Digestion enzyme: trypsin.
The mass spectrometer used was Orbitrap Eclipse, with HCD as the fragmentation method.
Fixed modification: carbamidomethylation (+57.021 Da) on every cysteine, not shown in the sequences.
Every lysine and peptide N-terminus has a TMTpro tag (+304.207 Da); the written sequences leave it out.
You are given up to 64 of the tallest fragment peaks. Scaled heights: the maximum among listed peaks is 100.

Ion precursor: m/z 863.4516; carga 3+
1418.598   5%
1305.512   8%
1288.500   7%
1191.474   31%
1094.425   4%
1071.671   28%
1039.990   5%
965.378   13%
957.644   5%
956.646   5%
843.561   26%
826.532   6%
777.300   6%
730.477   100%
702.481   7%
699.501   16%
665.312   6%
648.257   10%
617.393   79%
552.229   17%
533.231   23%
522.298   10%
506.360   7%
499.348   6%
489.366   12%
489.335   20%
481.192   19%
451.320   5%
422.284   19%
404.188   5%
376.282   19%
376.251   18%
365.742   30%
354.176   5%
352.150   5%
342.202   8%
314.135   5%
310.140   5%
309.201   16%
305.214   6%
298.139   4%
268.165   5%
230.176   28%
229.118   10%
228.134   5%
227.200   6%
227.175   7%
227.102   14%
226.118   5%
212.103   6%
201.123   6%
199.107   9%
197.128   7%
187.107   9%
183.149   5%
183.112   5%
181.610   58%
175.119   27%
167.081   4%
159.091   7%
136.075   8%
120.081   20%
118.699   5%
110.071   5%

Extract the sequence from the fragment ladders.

The neutral mass of the precursor (m/z 863.4516, 3+) is 2587.333 Da.

y ions in order from the C-terminus, measured from water plus a proton (19.018):
y1 175.119: +156.101 = R
y3 404.188: +229.069 = a gap that fits D + N (order open)
y4 533.231: +129.043 = E
y5 648.257: +115.026 = D
y6 777.300: +129.043 = E
y8 965.378: +188.078 = a gap that fits G + M, or S + T (order open)
y9 1094.425: +129.047 = E
y10 1191.474: +97.049 = P
y11 1305.512: +114.038 = N
y12 1418.598: +113.086 = L/I
Step from the final y ion to the whole peptide (MH+): 1169.74 = an unresolved gap

b series (read from the N-terminus; start 1.007, a proton):
b1 376.251: +375.244 = A with the terminal +304.21
b2 489.335: +113.084 = L/I
b3 617.393: +128.058 = Q
b4 730.477: +113.084 = L/I
b5 843.561: +113.084 = L/I
b6 956.646: +113.085 = L/I
b7 1071.671: +115.025 = D

Joining the ladders at b 1071.671 and y 1418.598: 99.08 = V

Putting the steps together: ALQLLLDVLNPE(188.078 Da)EDE(229.069 Da)R. This is not a full sequence. Any L could be I.

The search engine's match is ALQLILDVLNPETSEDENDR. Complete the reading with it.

TS weighs 188.080, for the gap of 188.078.
ND weighs 229.070, for the gap of 229.069.
Calculated mass 2587.330 Da; observed 2587.333 Da.

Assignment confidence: almost certain
Annotated peaks: 175.119: y1 | 404.188: y3 | 533.231: y4 | 648.257: y5 | 777.300: y6 | 965.378: y8 | 1094.425: y9 | 1191.474: y10 | 1305.512: y11 | 1418.598: y12 | 376.251: b1 | 489.335: b2 | 617.393: b3 | 730.477: b4 | 843.561: b5 | 956.646: b6 | 1071.671: b7 | 1288.500: y11-17 | 826.532: b5-17 | 702.481: a4 | 199.107: internal PE-28 | 201.123: internal LD-28 | 212.103: internal NP | 227.102: internal PE | 227.175: internal LI | 228.134: internal LN | 229.118: internal LD | 342.202: internal ILD | 305.214: intact tag | 957.644: b6 M+1